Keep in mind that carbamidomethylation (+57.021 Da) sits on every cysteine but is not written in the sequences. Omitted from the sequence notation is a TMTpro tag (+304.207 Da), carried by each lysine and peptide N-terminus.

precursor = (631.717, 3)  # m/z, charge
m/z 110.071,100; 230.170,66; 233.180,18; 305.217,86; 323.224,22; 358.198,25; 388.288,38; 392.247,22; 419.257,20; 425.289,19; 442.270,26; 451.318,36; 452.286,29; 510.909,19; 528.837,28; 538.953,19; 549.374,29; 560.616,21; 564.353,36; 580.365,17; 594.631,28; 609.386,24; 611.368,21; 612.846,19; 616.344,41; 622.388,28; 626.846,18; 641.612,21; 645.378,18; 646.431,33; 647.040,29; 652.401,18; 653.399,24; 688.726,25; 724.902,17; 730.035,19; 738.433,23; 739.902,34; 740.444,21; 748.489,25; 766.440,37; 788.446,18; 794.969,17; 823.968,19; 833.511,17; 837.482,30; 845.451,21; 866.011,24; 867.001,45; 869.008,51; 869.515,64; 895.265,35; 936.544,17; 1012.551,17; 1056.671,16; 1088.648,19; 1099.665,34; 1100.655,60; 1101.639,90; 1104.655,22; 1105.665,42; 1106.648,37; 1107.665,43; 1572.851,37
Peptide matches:
#1 KYGVAWEK	probable, 90%
Formula: C71[13C]21H144N14[15N]6O21
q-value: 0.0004
Source protein: Delta(14)-sterol reductase LBR (LBR, Q14739)
Protein positions: 594-601
Taxon: Homo sapiens
Precursor neutral mass: 1892.129 Da
Residues the ladder does not order: K1-G3
Fragment annotation:
m/z 451.32: y1
m/z 528.84: b4++
m/z 564.35: b5++
m/z 580.37: y2
m/z 766.44: y3
m/z 837.48: y4
m/z 936.54: y5
m/z 1056.67: b4

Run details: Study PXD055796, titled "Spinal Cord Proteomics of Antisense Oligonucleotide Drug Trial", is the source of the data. Source organism: Homo sapiens. Conditions of this sample: run type: fraction series; material: spinal cord tissue; extract: high-pH reversed-phase peptide fraction; fraction: 28. Proteins were proteolysed with trypsin. Spectra from Orbitrap Astral, fragmentation method HCD.